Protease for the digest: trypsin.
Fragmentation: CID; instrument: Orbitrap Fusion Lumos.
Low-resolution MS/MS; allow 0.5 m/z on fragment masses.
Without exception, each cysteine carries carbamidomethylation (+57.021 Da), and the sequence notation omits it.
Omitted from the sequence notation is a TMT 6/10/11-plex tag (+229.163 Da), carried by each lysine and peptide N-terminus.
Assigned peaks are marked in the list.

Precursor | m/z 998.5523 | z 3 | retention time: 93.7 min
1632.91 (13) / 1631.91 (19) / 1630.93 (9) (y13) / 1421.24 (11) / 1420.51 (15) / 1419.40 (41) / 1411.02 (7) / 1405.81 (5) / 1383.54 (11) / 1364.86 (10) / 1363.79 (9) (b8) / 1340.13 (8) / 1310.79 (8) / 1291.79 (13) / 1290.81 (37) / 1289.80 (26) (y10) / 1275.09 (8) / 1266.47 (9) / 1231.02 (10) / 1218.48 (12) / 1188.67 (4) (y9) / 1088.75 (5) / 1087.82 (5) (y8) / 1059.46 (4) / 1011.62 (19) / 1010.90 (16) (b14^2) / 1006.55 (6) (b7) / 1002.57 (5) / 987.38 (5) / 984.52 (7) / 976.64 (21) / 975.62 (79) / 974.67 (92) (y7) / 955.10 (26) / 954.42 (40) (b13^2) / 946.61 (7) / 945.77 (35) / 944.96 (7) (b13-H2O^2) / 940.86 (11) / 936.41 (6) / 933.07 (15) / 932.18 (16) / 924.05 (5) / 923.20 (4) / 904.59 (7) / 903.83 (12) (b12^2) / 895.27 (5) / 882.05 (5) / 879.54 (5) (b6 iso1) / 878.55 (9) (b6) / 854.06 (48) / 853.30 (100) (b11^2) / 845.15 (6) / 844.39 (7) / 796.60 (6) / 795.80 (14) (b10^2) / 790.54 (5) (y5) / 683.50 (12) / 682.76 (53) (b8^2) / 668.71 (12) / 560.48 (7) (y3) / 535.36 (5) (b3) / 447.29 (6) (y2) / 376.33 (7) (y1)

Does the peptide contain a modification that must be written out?
No, none.

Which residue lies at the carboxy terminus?
Lysine, symbol K.

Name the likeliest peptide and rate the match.
1. SFASQQQKPEDTTIPSTELAK - 99%

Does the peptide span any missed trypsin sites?
None present.

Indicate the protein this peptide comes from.
26S proteasome non-ATPase regulatory subunit 8 (PSMD8, P48556), residues 317 to 337.

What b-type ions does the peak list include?
b3, b6, b7, b8, b10, b11, b12, b13 and b14.

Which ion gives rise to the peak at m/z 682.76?
m/z 682.76 is due to b8^2, that is, the first 8 residues (SFASQQQK), charge 2+.